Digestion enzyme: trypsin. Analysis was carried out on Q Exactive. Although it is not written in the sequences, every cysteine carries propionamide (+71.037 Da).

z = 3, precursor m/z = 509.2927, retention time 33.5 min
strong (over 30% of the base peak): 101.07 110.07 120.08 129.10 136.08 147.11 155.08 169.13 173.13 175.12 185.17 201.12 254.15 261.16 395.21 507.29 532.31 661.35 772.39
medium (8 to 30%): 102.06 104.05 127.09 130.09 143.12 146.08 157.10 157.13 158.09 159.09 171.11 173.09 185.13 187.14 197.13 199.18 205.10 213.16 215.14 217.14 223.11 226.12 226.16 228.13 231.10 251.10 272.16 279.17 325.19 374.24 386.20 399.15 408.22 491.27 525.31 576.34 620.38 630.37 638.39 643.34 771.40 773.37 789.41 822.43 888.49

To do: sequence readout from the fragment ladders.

The precursor ion at m/z 509.2927 carries charge 3+, so its neutral mass is 1524.856 Da.

y ions: C-terminus first, starting mass water plus a proton (19.018):
y1 147.11: +128.09 = K
y2 261.16: +114.05 = N
y3 374.24: +113.08 = L/I
y5 532.31: +158.07 = maybe A + S, or G + T; order not shown
y6 661.35: +129.04 = E
y7 789.41: +128.06 = Q
y8 888.49: +99.08 = V
From the last y ion to the intact peptide (MH+): 637.37 = a gap that this step does not resolve

b ions: N-terminus first, starting mass one proton (1.007):
b2 155.08: +154.07 = maybe G + P; order not shown
b3 254.15: +99.07 = V
b4 325.19: +71.04 = A
b6 525.31: +200.12 = maybe L/I + S, or T + V; order not shown
b7 638.39: +113.08 = L/I

The steps fix [154.07 Da]VA[200.12 Da]LVQE[158.07 Da]LNK, where a mass stands for residues that they leave open. L = Leu or Ile.

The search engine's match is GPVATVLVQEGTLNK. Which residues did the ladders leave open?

154.07 Da is GP, whose residues add up to 154.074.
200.12 Da is TV, whose residues add up to 200.116.
158.07 Da is GT, whose residues add up to 158.069.
Total: 1524.851 Da calculated, 1524.856 Da from the precursor.

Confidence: 0.99
Assigned peaks: y1-18 129.10; y7^2 395.21; y2 261.16; y7-17 772.39; y5 532.31; b3 254.15; y1 147.11; b2 155.08; y6 661.35; b6-18 507.29; Imm-Q 101.07; b7-18 620.38; y7 789.41; a2 127.09; y1-17 130.09; b6 525.31; b7 638.39; y7-18^2 386.20; Imm-E 102.06; y8 888.49; y3 374.24; b4 325.19; b5-18 408.22; a3 226.16; y7-18 771.40; y6-18 643.34; internal VAT 272.16